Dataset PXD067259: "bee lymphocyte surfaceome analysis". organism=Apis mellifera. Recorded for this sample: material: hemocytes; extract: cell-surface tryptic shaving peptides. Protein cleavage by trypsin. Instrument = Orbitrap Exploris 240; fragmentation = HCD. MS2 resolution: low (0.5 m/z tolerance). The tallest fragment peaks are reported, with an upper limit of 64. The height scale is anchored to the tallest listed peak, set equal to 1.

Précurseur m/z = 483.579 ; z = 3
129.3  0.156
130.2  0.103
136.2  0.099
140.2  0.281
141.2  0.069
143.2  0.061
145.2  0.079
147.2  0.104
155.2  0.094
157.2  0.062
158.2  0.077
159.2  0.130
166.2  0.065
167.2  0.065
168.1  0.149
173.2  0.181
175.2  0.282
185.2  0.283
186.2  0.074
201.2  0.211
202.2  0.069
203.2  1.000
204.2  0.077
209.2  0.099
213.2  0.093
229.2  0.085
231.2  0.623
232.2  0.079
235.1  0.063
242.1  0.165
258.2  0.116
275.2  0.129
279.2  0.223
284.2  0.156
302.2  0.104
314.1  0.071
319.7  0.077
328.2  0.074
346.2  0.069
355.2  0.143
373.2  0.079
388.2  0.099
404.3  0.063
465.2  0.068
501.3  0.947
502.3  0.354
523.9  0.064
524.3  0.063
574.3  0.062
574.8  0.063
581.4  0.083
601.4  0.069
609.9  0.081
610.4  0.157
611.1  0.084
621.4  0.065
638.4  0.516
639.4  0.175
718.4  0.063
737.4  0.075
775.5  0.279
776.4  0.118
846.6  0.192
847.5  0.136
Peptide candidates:
#1 TEATSIAHHPTQR - confident, 99%
Theoretical neutral mass: 1447.7168 Da; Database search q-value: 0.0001; Source protein: RNA helicase (551824, A0A7M7G9G5); Taxon: Apis mellifera; Neutral mass: 1447.715 Da; Order not fixed by the main ion series: T1-E2, T4-I6, T11-Q12
Annotation:
129.3  0.156 <n/a>
130.2  0.103 <n/a>
136.2  0.099 <n/a>
140.2  0.281 <n/a>
141.2  0.069 <n/a>
143.2  0.061 <n/a>
145.2  0.079 <n/a>
147.2  0.104 <n/a>
155.2  0.094 <n/a>
157.2  0.062 <y1-H2O>
158.2  0.077 <y1-NH3>
159.2  0.130 <n/a>
166.2  0.065 <n/a>
167.2  0.065 <n/a>
168.1  0.149 <n/a>
173.2  0.181 <n/a>
175.2  0.282 <y1>
185.2  0.283 <n/a>
186.2  0.074 <n/a>
201.2  0.211 <n/a>
202.2  0.069 <n/a>
203.2  1.000 <a2>
204.2  0.077 <n/a>
209.2  0.099 <n/a>
213.2  0.093 <b2-H2O>
229.2  0.085 <n/a>
231.2  0.623 <b2>
232.2  0.079 <n/a>
235.1  0.063 <n/a>
242.1  0.165 <n/a>
258.2  0.116 <n/a>
275.2  0.129 <n/a>
279.2  0.223 <n/a>
284.2  0.156 <b3-H2O>
302.2  0.104 <b3>
314.1  0.071 <n/a>
319.7  0.077 <y5++>
328.2  0.074 <n/a>
346.2  0.069 <n/a>
355.2  0.143 <n/a>
373.2  0.079 <n/a>
388.2  0.099 <y6++>
404.3  0.063 <y3>
465.2  0.068 <n/a>
501.3  0.947 <y4>
502.3  0.354 <y4 iso1>
523.9  0.064 <n/a>
524.3  0.063 <n/a>
574.3  0.062 <n/a>
574.8  0.063 <n/a>
581.4  0.083 <n/a>
601.4  0.069 <n/a>
609.9  0.081 <y11++>
610.4  0.157 <n/a>
611.1  0.084 <n/a>
621.4  0.065 <y5-NH3>
638.4  0.516 <y5>
639.4  0.175 <y5 iso1>
718.4  0.063 <n/a>
737.4  0.075 <n/a>
775.5  0.279 <y6>
776.4  0.118 <y6 iso1>
846.6  0.192 <y7>
847.5  0.136 <n/a>